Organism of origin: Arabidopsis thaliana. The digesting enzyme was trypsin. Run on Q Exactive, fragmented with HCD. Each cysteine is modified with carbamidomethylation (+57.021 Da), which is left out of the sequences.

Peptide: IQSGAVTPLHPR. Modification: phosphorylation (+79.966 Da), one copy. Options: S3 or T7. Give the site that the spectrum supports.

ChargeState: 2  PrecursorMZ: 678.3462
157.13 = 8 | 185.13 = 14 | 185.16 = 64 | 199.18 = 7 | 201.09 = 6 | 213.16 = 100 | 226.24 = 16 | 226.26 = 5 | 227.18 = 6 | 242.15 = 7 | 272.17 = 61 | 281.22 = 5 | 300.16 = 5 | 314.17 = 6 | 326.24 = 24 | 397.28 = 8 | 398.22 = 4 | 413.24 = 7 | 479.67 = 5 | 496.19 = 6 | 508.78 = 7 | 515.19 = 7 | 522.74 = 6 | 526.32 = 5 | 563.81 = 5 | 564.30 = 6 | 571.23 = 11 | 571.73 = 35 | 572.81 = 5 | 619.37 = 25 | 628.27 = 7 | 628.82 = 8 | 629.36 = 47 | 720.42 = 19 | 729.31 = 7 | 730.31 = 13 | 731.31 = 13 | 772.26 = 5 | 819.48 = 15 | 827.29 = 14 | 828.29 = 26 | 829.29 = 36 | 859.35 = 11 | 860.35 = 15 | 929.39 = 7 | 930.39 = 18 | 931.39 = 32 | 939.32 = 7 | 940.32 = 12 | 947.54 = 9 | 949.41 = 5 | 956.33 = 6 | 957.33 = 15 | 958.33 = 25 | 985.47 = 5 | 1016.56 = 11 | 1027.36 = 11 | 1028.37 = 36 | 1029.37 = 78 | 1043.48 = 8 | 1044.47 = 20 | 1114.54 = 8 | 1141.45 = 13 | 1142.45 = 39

The observation of y6 at 720.42, y7 at 819.48 and y9 at 947.54 is consistent with S3 and inconsistent with T7. IQS[Phospho]GAVTPLHPR, with S3 as the site.

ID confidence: confident, 99%
Marked peaks: 242.15 = b2, 272.17 = y2, 508.78 = y10-H3PO4++, 572.81 = y11-H3PO4++, 619.37 = y5, 629.36 = parent-H3PO4++, 720.42 = y6, 819.48 = y7, 947.54 = y9, 1016.56 = y10-H3PO4, 1114.54 = y10